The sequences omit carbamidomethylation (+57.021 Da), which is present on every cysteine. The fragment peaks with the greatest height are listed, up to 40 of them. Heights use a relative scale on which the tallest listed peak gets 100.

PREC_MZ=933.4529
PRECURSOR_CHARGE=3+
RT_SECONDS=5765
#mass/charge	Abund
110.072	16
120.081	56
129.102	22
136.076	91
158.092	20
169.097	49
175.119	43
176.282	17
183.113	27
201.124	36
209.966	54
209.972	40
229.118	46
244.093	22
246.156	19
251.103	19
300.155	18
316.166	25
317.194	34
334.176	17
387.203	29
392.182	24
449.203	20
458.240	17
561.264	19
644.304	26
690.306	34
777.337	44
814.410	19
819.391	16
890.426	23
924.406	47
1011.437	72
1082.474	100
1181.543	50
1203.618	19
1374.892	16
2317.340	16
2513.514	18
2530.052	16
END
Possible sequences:
#1 EVPAFAADAIGYLDAIVASFSEEDAAR	90%
Modified residues: none
Formula: C125H188N30O43
Mass error: -2.8 ppm
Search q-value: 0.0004
Protein: Adenylosuccinate lyase (purB, P0AB89)
Location: 55-81
Neutral mass: 2797.337 Da
Order taken from the database: E1-V2, P3-I16, E23-D24
What each peak is: {"120.081": "immonium F", "136.076": "immonium Y", "158.092": "y1-NH3", "169.097": "PA internal", "175.119": "y1", "201.124": "a2", "229.118": "b2", "246.156": "y2", "300.155": "DAI internal", "316.166": "PAF internal", "317.194": "y3", "334.176": "IGY internal", "387.203": "PAFA internal", "392.182": "YLD internal", "449.203": "GYLD internal", "458.240": "PAFAA internal", "561.264": "y5", "690.306": "y6", "777.337": "y7", "924.406": "y8", "1011.437": "y9", "1082.474": "y10", "1181.543": "y11"}

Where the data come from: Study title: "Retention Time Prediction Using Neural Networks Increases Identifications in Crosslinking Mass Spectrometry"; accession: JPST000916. Source species: Escherichia coli. Experimental condition: strain: K-12 BW25113; material: cell lysate (soluble high molecular weight proteome); treatment: crosslinked with disuccinimidyl suberate; extract: SEC fractions pooled, SCX and hSAX fractionation; fraction: SCX 18, hSAX 10. Proteins were subjected to digestion with trypsin. Instrument = Q Exactive.